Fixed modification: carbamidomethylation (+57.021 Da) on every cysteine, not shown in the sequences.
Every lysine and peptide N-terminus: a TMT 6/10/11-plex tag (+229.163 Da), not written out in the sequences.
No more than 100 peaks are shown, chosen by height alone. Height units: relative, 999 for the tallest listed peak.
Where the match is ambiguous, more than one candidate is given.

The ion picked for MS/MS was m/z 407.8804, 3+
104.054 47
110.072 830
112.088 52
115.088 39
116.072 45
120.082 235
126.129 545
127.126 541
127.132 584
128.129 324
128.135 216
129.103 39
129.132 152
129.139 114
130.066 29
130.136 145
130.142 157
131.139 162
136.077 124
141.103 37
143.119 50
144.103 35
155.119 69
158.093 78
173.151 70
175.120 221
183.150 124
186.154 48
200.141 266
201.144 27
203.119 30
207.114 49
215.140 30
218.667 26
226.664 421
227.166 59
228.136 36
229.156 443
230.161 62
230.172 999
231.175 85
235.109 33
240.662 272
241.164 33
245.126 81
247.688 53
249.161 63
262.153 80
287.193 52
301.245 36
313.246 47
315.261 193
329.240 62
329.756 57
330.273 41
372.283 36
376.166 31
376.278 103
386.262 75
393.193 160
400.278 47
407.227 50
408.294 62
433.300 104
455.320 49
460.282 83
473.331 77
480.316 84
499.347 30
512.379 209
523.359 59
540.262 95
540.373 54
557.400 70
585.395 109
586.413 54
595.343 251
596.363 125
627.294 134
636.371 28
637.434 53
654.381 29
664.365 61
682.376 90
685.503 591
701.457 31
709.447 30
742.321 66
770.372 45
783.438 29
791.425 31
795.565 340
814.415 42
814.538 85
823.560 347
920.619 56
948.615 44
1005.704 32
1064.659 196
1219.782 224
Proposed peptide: IHDSFMSR
Match confidence: 99%
PTMs: only the fixed ones
Elemental formula: C50[13C]4H85N14[15N]O15S
Calculated mass: 1220.6175 Da
Mass error: +1.5 ppm
Bond coverage: 6 of 7
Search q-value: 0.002
Organism: Cupriavidus necator
Cleavage: one end was not made by the enzyme
What each peak is: y1 at 175.120, y2 at 262.153, y3 at 393.193, y4 at 540.262, y5 at 627.294, y6 at 742.321, b2 at 480.316, b2(2+) at 240.662, b3 at 595.343, b4 at 682.376, y1-NH3 at 158.093, y2-NH3 at 245.126, y3-NH3 at 376.166, b4-H2O at 664.365, a1 at 315.261, a4 at 654.381, M immonium at 104.054, H immonium at 110.072, R-NH3 immonium at 112.088, F immonium at 120.082, intact tag at 230.172, reporter ion at 126.129, reporter ion at 127.126, reporter ion at 127.132, reporter ion at 128.129, reporter ion at 128.135, reporter ion at 129.132, reporter ion at 129.139, reporter ion at 130.136, reporter ion at 130.142, reporter ion at 131.139, intact tag+i at 231.175, b2(2+)+i at 241.164

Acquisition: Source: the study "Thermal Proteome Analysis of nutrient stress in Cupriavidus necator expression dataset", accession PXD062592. The sample under study is from Cupriavidus necator H16. Recorded for this sample: strain: H16; material: cells. Proteins were digested with trypsin. MS used: Q Exactive. Note that fragments of known charge are reported as if singly charged.